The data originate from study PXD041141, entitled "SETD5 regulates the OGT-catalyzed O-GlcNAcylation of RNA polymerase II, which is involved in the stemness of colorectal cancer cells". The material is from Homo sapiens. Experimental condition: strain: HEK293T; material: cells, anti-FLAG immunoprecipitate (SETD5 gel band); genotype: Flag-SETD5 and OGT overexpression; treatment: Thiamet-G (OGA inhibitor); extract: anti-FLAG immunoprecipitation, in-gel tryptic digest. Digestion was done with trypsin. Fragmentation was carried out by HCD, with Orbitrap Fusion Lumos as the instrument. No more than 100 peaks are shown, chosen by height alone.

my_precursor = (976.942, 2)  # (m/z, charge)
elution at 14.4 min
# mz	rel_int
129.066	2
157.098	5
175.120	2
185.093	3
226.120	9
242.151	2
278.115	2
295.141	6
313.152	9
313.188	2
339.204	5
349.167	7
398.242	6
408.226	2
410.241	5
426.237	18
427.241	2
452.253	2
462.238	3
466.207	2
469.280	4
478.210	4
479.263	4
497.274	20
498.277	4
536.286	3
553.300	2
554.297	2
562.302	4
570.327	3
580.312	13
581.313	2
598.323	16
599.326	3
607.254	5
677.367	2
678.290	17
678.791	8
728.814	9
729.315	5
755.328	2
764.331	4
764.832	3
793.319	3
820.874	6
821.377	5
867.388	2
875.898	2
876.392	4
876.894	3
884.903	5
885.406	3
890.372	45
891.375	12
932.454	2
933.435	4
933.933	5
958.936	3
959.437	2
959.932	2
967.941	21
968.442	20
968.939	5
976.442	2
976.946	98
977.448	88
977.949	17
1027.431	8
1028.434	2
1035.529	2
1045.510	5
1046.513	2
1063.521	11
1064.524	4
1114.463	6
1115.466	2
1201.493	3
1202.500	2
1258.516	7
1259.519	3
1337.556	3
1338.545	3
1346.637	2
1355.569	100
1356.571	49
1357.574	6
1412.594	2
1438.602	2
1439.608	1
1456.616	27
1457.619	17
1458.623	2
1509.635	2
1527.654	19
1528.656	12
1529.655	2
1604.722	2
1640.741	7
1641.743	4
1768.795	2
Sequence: SPQLATPGSSHPGEEEC(+71.04)R
P(correct): 90%
Competing matches: n/a
PTMs: propionamide on C17; Formula: C79H125N25O31S; Share of listed intensity explained: 96%; Backbone bonds with an ion: 16 of 17; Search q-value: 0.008; From protein: Histone-lysine N-methyltransferase SETD5 (SETD5, Q9C0A6); Location: 865-882; Organism: Homo sapiens
Fragment ions: [(175.120, "y1"), (349.167, "y2"), (478.210, "y3"), (607.254, "y4"), (793.319, "y6"), (890.372, "y7"), (1027.431, "y8"), (1114.463, "y9"), (1201.493, "y10"), (1258.516, "y11"), (1355.569, "y12"), (678.290, "y12^2"), (1456.616, "y13"), (728.814, "y13^2"), (1527.654, "y14"), (764.331, "y14^2"), (1640.741, "y15"), (820.874, "y15^2"), (1768.795, "y16"), (884.903, "y16^2"), (933.435, "y17^2"), (185.093, "b2"), (313.152, "b3"), (426.237, "b4"), (497.274, "b5"), (598.323, "b6"), (1063.521, "b11"), (1346.637, "b14"), (1604.722, "b16"), (1337.556, "y12-H2O"), (1338.545, "y12-NH3"), (1438.602, "y13-H2O"), (1509.635, "y14-H2O"), (755.328, "y14-H2O^2"), (875.898, "y16-H2O^2"), (876.392, "y16-NH3^2"), (295.141, "b3-H2O"), (408.226, "b4-H2O"), (479.263, "b5-H2O"), (580.312, "b6-H2O"), (677.367, "b7-H2O"), (1045.510, "b11-H2O"), (157.098, "a2"), (398.242, "a4"), (469.280, "a5"), (570.327, "a6"), (1035.529, "a11"), (967.941, "parent-H2O^2"), (976.946, "parent^2"), (226.120, "int PQ"), (242.151, "int QL"), (313.188, "int QLA"), (339.204, "int PQL"), (410.241, "int PQLA"), (466.207, "int PGSSH"), (427.241, "b4 iso1"), (498.277, "b5 iso1"), (581.313, "b6-H2O iso1"), (599.326, "b6 iso1"), (678.791, "y12^2 iso1"), (729.315, "y13^2 iso1"), (764.832, "y14^2 iso1"), (821.377, "y15^2 iso1"), (876.894, "y16-NH3^2 iso1"), (885.406, "y16^2 iso1"), (891.375, "y7 iso1"), (933.933, "y17^2 iso1"), (968.442, "parent-H2O^2 iso1"), (968.939, "parent-H2O^2 iso2"), (977.448, "parent^2 iso1"), (977.949, "parent^2 iso2"), (1028.434, "y8 iso1"), (1046.513, "b11-H2O iso1"), (1064.524, "b11 iso1"), (1115.466, "y9 iso1"), (1202.500, "y10 iso1"), (1259.519, "y11 iso1"), (1356.571, "y12 iso1"), (1357.574, "y12 iso2"), (1439.608, "y13-H2O iso1"), (1457.619, "y13 iso1"), (1458.623, "y13 iso2"), (1528.656, "y14 iso1"), (1529.655, "y14 iso2"), (1641.743, "y15 iso1")]